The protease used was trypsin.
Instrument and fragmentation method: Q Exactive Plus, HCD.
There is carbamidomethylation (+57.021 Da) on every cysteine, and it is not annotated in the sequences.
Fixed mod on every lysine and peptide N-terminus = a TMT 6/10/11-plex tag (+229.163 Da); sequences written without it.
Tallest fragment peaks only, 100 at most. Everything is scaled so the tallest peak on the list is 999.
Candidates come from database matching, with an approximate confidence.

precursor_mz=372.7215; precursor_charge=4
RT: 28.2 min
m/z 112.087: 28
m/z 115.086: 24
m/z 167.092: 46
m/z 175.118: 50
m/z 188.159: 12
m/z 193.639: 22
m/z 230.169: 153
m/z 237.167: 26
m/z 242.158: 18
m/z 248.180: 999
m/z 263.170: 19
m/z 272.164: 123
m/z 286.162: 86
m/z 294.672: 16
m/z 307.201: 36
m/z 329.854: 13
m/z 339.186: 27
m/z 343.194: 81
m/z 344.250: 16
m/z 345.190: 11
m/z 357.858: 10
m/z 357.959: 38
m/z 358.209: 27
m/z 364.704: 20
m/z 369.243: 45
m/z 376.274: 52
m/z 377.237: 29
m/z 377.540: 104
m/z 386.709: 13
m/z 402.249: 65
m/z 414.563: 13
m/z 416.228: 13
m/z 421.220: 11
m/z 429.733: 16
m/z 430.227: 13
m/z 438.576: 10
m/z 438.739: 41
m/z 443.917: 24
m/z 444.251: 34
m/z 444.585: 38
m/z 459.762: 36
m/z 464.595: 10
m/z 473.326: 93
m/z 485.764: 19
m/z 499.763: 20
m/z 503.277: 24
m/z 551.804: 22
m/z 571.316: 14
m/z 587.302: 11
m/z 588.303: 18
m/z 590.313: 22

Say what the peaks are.
376.274 -> y1 +K, 473.326 -> y2 +P, 237.167 -> y2^2, 402.249 -> y5^2 +SSR, 459.762 -> y6^2 +D, 503.277 -> y7^2 +S, 551.804 -> y8^2 +P, 193.639 -> b1^2 +R, 343.194 -> b4^2 +PSD, 386.709 -> b5^2 +S, 430.227 -> b6^2 +S, 339.186 -> b7^3 +R, 421.220 -> b6-H2O^2, 499.763 -> b7-NH3^2, 112.087 -> imm. R-NH3, 230.169 -> tag ion

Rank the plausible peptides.
1) RPSDSSRPK [high]

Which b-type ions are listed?
b1, b4, b5, b6 and b7.